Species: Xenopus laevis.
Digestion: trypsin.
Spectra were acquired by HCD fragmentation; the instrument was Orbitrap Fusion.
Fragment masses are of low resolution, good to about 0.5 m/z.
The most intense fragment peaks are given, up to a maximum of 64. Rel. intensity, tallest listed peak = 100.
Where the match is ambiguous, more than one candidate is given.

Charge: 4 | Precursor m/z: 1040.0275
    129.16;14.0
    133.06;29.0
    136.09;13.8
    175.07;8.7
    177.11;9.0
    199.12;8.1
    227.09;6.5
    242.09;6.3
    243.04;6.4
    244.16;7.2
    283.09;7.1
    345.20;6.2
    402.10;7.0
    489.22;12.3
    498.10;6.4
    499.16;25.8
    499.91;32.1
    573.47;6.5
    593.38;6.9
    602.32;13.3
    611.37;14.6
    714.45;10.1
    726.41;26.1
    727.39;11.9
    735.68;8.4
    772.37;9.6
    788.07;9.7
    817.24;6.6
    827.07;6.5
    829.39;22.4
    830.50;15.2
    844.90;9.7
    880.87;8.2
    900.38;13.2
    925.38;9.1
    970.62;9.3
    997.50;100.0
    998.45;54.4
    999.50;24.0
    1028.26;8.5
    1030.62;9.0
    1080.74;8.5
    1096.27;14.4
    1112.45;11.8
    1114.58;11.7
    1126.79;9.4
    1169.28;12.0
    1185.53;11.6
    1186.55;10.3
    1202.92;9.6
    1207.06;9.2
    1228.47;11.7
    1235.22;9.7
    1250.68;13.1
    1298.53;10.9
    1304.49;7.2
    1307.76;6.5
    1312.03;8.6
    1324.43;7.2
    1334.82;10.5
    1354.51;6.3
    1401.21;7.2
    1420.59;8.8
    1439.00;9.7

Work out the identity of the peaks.
- y1, 175.07
- y3, 345.20
- y4, 402.10
- y5, 489.22
- y6, 602.32
- y8, 772.37
- y9, 829.39
- y10, 900.38
- y11, 997.50
- y11 2+, 499.16
- y14, 1354.51
- y17 2+, 844.90
- b4, 498.10
- b5, 611.37
- b6, 726.41
- b11, 1185.53
- b12, 1298.53
- b13 2+, 714.45
- b14 2+, 788.07
- b20 2+, 1114.58
- b22 2+, 1235.22
- b23-H2O 2+, 1307.76
- Imm-Y, 136.09
- b6 M+1, 727.39
- y9 M+1, 830.50
- y11 M+1, 998.45
- b11 M+1, 1186.55

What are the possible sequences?
IDRLIDPGSAFLEFSQFAGYQLYGNEEVPAGGIISGIGR
How sure: 0.99
Also possible: n/a

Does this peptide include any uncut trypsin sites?
Yes; the enzyme missed 1, after R3.

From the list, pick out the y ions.
y1, y3, y4, y5, y6, y8, y9, y10, y11, y14 and y17.

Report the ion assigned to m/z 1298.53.
Identity of m/z 1298.53: b12 - the first 12 residues (IDRLIDPGSAFL), charge 1+.

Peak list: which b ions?
b4, b5, b6, b11, b12, b13, b14, b20 and b22.